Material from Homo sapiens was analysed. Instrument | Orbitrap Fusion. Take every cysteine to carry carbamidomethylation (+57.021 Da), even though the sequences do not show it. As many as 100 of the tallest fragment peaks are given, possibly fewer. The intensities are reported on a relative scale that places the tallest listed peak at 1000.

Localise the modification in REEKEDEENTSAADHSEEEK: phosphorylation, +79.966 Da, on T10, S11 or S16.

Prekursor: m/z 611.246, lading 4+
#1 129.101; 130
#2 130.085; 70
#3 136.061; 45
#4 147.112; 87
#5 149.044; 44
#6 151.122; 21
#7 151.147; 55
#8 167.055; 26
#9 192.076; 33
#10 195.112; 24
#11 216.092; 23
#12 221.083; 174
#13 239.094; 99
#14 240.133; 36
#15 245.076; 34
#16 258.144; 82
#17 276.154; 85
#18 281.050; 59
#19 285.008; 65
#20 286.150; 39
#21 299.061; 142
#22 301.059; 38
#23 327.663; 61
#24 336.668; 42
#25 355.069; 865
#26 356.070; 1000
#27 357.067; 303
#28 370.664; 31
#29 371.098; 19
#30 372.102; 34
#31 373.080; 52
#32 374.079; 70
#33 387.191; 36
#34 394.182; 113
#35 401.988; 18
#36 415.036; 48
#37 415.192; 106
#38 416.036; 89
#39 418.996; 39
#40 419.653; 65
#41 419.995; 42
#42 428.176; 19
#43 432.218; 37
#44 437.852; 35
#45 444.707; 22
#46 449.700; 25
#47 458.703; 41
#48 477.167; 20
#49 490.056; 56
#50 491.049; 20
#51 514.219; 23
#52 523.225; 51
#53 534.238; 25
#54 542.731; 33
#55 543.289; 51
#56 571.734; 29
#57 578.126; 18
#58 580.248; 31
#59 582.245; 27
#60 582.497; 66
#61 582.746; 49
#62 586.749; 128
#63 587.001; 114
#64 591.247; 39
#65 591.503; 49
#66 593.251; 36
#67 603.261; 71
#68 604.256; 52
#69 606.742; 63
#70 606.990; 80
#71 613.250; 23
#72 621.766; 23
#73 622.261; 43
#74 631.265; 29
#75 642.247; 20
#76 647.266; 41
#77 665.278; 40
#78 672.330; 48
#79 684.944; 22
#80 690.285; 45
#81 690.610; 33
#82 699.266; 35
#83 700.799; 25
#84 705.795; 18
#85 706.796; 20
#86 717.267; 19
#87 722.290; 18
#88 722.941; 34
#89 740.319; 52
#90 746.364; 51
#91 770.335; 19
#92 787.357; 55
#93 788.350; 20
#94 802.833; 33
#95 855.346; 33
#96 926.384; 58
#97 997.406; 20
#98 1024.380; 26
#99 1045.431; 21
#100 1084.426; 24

S16 is the site: REEKEDEENTSAADHS[Phospho]EEEK. The ion evidence from y(6)^2 at 419.653, y(7)^2 at 477.167 and b(14)^2 at 802.833 matches a modified S16 and not a modification on S11. There is a fit between y(6)^2 at 419.653, y(7)^2 at 477.167 and b(14)^2 at 802.833 and S16, and none between y(6)^2 at 419.653, y(7)^2 at 477.167 and b(14)^2 at 802.833 and T10.

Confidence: very high, 99%
Fragment assignments:
129.101,y(1)-H2O
586.749,p-H3PO4^4
587.001,p-H3PO4^4 isotope
394.182,b(6)^2
415.192,b(3)
147.112,y(1)
276.154,y(2)
258.144,y(2)-H2O
606.990,p-NH3^4
603.261,y(5)-H3PO4
130.085,y(1)-NH3
419.653,y(6)^2
606.742,p-H2O^4
327.663,b(5)-H2O^2
926.384,y(8)-H3PO4
787.357,b(6)
604.256,y(5)-H3PO4 isotope
740.319,y(6)-H3PO4
523.225,b(8)^2
543.289,b(4)
672.330,b(5)
622.261,b(10)-NH3^2
336.668,b(5)^2
458.703,b(7)^2
665.278,b(11)-H2O^2
286.150,b(2)
593.251,y(11)-H3PO4^2
387.191,a(3)
699.266,y(12)^2
722.941,b(18)^3
802.833,b(14)^2
855.346,y(7)-H3PO4
542.731,y(10)-H3PO4^2
370.664,y(6)-H3PO4^2
580.248,b(9)^2
571.734,b(9)-NH3^2
700.799,b(12)-H2O^2
534.238,y(4)
449.700,b(7)-H2O^2
514.219,b(8)-H2O^2
621.766,b(10)-H2O^2
1045.431,b(8)
642.247,y(11)^2
788.350,b(6) isotope
477.167,y(7)^2
997.406,y(9)-H3PO4
770.335,b(6)-NH3
428.176,y(7)-H3PO4^2